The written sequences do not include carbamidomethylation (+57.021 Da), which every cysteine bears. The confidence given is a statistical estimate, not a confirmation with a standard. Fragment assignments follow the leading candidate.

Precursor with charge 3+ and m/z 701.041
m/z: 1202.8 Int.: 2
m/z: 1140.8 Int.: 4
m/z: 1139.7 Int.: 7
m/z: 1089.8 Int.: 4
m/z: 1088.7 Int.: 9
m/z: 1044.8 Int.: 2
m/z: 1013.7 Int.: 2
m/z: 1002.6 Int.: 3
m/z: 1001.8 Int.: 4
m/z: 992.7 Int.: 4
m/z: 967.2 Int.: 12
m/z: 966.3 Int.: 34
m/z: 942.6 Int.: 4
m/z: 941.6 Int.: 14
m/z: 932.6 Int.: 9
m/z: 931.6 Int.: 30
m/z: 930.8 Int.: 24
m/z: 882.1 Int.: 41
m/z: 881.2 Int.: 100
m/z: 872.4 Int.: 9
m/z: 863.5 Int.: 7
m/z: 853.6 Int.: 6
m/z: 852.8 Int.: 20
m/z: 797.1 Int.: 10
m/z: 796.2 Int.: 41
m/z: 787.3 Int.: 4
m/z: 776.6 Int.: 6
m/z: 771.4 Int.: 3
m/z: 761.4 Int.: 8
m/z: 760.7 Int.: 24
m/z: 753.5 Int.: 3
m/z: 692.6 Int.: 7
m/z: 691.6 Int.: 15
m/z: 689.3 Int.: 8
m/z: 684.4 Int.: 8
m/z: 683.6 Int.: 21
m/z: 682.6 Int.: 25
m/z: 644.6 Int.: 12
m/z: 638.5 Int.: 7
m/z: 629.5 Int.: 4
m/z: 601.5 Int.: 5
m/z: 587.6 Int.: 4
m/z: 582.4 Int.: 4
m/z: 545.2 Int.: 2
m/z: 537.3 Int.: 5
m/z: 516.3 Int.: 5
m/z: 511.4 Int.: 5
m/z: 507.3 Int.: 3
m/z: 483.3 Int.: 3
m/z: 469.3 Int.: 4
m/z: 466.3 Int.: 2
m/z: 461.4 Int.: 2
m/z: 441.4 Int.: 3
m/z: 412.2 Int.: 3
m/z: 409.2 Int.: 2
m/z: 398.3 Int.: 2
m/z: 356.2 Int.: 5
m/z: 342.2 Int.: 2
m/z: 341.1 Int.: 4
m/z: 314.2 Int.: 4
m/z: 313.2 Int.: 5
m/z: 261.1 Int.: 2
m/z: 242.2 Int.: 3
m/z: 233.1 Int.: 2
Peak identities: 760.7: y12++, 796.2: y13++ +A, 852.8: y14++ +I, 881.2: y15++ +G, 930.8: y16++ +V, 966.3: y17++ +A, 644.6: y17+++, 1001.8: y18++ +A, 242.2: b3+ +VAA, 341.1: b4+ +V, 398.3: b5+ +G, 511.4: b6+ +I, 582.4: b7+ +A, 941.6: b10-NH3+, 872.4: y15-NH3++ or y15-H2O++, 942.6: b10-NH3+ M+1
What it could be:
1. VAAVGIATQFQEHINEVFK	probable
Modified residues: none
Chemical formula: C96H149N25O28
Intensity explained: 48%

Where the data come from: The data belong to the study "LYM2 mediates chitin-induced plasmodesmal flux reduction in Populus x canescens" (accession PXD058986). The sample was sourced from Populus tremula x Populus alba. Recorded for this sample: strain: INRA 717-1B4; material: leaf; extract: chitin bead affinity pull-down, SDS-PAGE gel slice in-gel tryptic digest. Protein cleavage by trypsin. The experiment used LTQ Orbitrap Velos as its mass spectrometer. Low-resolution MS/MS; allow 0.5 m/z on fragment masses.